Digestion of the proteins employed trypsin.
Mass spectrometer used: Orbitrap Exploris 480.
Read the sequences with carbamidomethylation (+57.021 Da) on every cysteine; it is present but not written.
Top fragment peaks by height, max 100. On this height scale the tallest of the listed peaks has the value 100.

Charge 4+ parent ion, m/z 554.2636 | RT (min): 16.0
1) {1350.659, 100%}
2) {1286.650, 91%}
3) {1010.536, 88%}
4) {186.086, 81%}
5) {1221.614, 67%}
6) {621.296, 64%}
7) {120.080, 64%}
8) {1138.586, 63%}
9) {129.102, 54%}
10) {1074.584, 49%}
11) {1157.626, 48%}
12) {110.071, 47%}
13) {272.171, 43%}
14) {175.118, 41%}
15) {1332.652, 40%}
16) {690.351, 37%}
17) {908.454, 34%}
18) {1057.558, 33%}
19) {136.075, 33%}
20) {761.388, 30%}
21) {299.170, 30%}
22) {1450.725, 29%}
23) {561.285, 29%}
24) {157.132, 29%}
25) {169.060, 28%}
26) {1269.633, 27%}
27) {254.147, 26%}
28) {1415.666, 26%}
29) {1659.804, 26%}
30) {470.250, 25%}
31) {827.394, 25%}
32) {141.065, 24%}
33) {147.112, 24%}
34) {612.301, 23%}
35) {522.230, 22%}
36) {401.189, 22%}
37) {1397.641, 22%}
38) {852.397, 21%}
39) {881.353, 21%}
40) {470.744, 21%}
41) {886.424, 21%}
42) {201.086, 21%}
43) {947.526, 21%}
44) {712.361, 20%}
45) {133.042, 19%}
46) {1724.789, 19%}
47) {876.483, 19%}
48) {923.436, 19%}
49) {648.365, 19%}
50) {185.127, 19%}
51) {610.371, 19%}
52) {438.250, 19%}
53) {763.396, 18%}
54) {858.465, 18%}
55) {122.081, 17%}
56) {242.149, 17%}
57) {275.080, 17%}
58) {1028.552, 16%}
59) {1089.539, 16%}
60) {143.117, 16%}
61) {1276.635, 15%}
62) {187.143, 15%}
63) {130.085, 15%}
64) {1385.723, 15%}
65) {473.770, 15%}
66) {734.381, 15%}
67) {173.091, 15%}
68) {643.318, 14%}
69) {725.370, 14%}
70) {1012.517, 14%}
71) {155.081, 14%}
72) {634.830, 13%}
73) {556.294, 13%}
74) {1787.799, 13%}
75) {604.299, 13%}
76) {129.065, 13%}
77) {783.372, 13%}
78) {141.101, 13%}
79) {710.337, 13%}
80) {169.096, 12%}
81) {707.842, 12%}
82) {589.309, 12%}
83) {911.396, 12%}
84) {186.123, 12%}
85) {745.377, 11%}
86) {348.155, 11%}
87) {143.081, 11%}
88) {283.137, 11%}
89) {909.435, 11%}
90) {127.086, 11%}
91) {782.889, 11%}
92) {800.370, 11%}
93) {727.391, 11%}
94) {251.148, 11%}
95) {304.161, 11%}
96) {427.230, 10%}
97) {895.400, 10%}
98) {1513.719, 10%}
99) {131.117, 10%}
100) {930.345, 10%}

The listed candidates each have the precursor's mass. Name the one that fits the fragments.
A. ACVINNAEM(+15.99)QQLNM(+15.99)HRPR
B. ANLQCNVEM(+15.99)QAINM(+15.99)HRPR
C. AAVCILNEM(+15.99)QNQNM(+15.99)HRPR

B fits best.

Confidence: 98%
Annotation:
110.071: imm(H)
133.042: imm(C(cam))
169.060: b2-NH3
175.118: y1
186.086: b2
272.171: y2
299.170: b3
427.230: b4
438.250: y7-CH4SO 2+
470.250: y7 2+
561.285: y9-NH3 2+
643.318: y10 2+
648.365: y5-CH4SO
707.842: y11 2+
712.361: y5
800.370: b7
911.396: b8-H2O
1010.536: y8
1074.584: y9-CH4SO
1138.586: y9
1350.659: y11-CH4SO
1397.641: y11-NH3
1513.719: y12
1787.799: y14